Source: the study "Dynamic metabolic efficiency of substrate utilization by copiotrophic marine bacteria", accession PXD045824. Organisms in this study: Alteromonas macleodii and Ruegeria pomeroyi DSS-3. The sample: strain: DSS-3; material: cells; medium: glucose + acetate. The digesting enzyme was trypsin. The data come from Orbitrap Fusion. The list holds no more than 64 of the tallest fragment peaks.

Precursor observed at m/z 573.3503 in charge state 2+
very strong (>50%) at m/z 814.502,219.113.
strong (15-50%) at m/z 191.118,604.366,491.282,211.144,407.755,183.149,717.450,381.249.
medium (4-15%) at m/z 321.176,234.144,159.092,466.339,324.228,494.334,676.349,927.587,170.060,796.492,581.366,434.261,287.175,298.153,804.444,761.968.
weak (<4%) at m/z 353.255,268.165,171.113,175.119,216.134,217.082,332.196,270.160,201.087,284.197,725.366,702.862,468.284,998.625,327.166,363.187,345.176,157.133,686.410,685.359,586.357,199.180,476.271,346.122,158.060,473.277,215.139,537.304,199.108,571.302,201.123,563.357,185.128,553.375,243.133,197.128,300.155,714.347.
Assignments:
- 234.14: y2 +SK
- 321.18: y3 +S
- 434.26: y4 +L
- 491.28: y5 +G
- 604.37: y6 +I
- 717.45: y7 +L
- 814.50: y8 +P
- 407.76: y8^2
- 927.59: y9 +I
- 998.63: y10 +A
- 219.11: b2 +FA
- 332.20: b3 +I
- 216.13: y2-18
- 586.36: y6-18
- 796.49: y8-18
- 191.12: a2
- 157.13: AI-28 internal
- 171.11: IG internal
- 183.15: IP-28 internal
- 185.13: AI internal
- 201.12: LS internal
- 211.14: IP internal
- 284.20: LIG internal
- 324.23: IPL internal
- 345.18: GLSS internal
- 381.25: PLIG internal
- 494.33: PLIGL internal
- 581.37: PLIGLS internal
Call: FAIPLIGLSSK
How sure: 99%
Modifications: none; Chemical formula: C55H92N12O14; Calculated mass: 1144.6856 Da; Error: +0.4 ppm; Explained intensity: 81%; Backbone bonds with an ion: 9 of 10; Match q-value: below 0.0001; From protein: Arabinose 5-phosphate isomerase (kdsD, Q5LWM9); Order not fixed by the main ion series: S10-K11
Probably mixed in: WKTDEAAIKAELESK [z=3] - y3 363.19, y4 476.27, y6 676.35, y7 804.44